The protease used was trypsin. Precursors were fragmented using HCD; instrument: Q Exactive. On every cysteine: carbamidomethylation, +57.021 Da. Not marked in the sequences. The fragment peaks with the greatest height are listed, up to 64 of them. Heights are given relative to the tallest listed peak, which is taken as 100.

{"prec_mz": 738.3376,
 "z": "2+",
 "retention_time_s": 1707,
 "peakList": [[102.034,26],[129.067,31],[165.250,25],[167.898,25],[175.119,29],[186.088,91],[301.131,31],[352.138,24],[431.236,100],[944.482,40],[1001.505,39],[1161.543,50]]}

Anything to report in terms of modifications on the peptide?
No, none to report.

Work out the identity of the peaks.
175.119: y1, 186.088: b2, 431.236: y3, 944.482: y8, 1001.505: y9, 1161.543: y10

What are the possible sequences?
GQECGSQQAVQQR, very high, 99%

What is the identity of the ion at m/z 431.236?
The signal at m/z 431.236 is annotated y3: the last 3 residues (QQR), charge 1+.

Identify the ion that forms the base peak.
Peak m/z 431.236 -> y3: the last 3 residues (QQR), charge 1+.

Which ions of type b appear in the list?
b2.

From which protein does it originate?
Paladin (Pald1, P70261), residues 411 to 423.